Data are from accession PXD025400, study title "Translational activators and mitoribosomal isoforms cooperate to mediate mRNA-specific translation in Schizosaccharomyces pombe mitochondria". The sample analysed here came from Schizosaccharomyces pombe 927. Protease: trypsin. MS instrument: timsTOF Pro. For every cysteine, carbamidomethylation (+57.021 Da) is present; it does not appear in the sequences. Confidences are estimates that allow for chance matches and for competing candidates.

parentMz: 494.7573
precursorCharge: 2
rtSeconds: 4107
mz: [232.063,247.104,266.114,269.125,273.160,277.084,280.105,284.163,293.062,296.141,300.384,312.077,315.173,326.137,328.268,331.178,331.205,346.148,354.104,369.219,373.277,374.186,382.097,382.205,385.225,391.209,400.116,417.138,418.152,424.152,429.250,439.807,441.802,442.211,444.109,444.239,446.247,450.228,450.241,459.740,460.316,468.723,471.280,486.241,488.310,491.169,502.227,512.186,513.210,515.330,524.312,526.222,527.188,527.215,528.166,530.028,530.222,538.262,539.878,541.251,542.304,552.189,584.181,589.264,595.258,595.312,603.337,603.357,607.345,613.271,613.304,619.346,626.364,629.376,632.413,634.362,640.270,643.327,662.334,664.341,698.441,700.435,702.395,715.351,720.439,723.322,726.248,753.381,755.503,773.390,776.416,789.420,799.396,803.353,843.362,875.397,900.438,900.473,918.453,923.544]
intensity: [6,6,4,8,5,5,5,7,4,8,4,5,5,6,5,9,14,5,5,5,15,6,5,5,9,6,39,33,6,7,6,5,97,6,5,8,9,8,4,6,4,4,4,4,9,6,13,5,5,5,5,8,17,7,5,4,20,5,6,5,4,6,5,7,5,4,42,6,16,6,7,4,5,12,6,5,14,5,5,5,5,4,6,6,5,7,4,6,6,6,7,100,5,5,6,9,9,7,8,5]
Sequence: AQWDDILK
Confidence in the match: almost certain
PTMs: none
Calculated mass: 987.5025 Da
Precursor error: -2.5 ppm
Share of listed intensity explained: 26%
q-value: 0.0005
Source protein: Aspartate aminotransferase, mitochondrial (SPBC725.01, O94320)
Residues: 229-236
Protein's organism: Schizosaccharomyces pombe
Assignments:
y3: 373.277
internal WDD: 417.138
y7-H2O(2+): 450.241
y4-NH3: 471.280
precursor-NH3(2+): 486.241
y4: 488.310
internal WDDI: 530.222
y5: 603.337
y6: 789.420
y7-NH3: 900.438